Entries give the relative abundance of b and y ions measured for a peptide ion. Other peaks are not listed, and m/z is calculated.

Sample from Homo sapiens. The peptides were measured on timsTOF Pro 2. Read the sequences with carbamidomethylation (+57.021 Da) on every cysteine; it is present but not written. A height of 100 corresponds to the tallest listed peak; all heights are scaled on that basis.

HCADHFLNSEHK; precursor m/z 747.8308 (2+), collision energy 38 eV
284.172 63 y2
500.246 63 y4
614.289 59 y5
621.220 100 b5
727.373 77 y6
995.415 33 b8
1082.447 73 b9
1126.528 34 y9

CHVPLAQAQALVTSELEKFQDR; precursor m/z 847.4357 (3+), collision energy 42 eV
298.097 90 b2
397.165 96 b3
418.204 78 y3
494.218 62 b4
503.250 71 b9^2
538.769 87 b10^2
565.273 76 y4
576.288 56 y9^2
595.311 38 b11^2
607.302 32 b5
676.346 58 y11^2
693.368 52 y5
738.885 58 b14^2
806.398 30 b7
822.410 25 y6
832.436 55 y14^2
924.470 51 b17^2
931.984 63 y16^2
935.495 50 y7
967.503 76 y17^2
1064.537 40 y8
1072.571 100 y19^2
1076.531 32 b10
1122.105 57 y20^2
1151.569 24 y9
1189.615 32 b11
1252.617 51 y10
1288.683 29 b12
1351.685 45 y11
1389.731 22 b13
1535.806 17 y13

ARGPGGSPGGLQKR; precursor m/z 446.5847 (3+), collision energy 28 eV
303.214 43 y2
340.677 52 b8^2
378.230 53 y7^2
397.699 54 b10^2
421.746 6 y8^2
431.272 18 y3
496.263 59 b6
544.357 31 y4
583.295 100 b7
601.378 32 y5
658.399 87 y6
737.369 32 b9
755.452 36 y7
794.390 30 b10

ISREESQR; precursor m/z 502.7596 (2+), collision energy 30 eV
519.252 100 y4
615.310 89 b5
648.295 68 y5
804.396 64 y6
830.400 64 b7

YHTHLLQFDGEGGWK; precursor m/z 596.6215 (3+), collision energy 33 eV
301.130 38 b2
326.664 45 b5^2
333.192 48 y2
383.206 47 b6^2
447.235 28 y4
512.230 39 y9^2
539.236 36 b4
576.278 14 y5
606.793 100 b10^2
625.314 17 y11^2
633.299 33 y6
652.320 45 b5
744.367 61 y13^2
748.326 42 y7
765.404 48 b6
812.897 63 y14^2
893.463 28 b7
895.394 32 y8
1023.453 15 y9
1136.537 5 y10
1249.621 17 y11

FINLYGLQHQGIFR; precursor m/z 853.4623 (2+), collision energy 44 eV
322.187 76 y2
488.287 40 b4
492.293 38 y4
651.350 100 b5
757.410 46 y6
885.469 19 y7
1055.574 54 y9
1218.638 43 y10

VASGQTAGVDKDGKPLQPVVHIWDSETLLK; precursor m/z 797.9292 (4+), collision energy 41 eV
544.273 67 b6
938.022 100 y16^2
991.509 58 y8
1014.521 77 b11
1088.094 75 y19^2
1536.842 34 y13

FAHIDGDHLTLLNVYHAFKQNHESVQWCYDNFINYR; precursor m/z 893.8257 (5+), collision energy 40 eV
338.182 37 y2
356.172 24 b3
413.714 43 y6^2
447.199 73 b8^2
452.225 59 y3
503.741 86 b9^2
552.759 90 y8^2
554.265 59 b10^2
565.309 39 y4
584.283 41 b5
610.807 61 b11^2
632.774 57 y9^2
667.349 62 b12^2
712.378 34 y5
725.814 26 y10^2
756.331 16 b7
773.904 47 b14^2
789.843 41 y11^2
826.421 100 y6
893.390 35 b8
941.448 41 y7
1006.474 81 b9
1104.511 23 y8
1264.542 32 y9
1274.577 56 y19^2
1310.095 6 y20^2
1333.690 55 b12
1460.156 64 y22^2
1578.679 28 y11

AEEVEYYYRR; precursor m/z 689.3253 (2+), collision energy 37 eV
330.130 100 b3
558.241 83 b5
721.304 9 b6
820.410 84 y5
949.453 9 y6
1203.532 23 b9

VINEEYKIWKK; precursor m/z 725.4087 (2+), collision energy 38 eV
275.208 33 y2
327.203 38 b3
456.245 32 b4
461.287 38 y3
574.371 30 y4
585.288 100 b5
702.466 41 y5
748.351 33 b6
865.529 31 y6
989.530 57 b8
994.572 38 y7
1123.615 34 y8
1175.609 25 b9
1237.658 39 y9
1303.704 5 b10
1350.742 13 y10

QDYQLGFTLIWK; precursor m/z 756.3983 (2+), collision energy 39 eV
244.093 93 b2
333.192 25 y2
407.156 44 b3
446.276 7 y3
535.215 44 b4
559.360 39 y4
648.299 22 b5
660.408 74 y5
705.320 39 b6
807.476 35 y6
864.498 100 y7
977.582 40 y8
1105.641 49 y9
1179.604 37 b10
1268.704 24 y10
1383.731 13 y11

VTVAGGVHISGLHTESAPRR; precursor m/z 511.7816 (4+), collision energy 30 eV
428.273 56 y3
586.342 37 y5
605.818 100 y11^2
662.360 93 y12^2
715.385 43 y6
730.889 50 y13^2
816.432 38 y7
837.445 53 y16^2
872.964 34 y17^2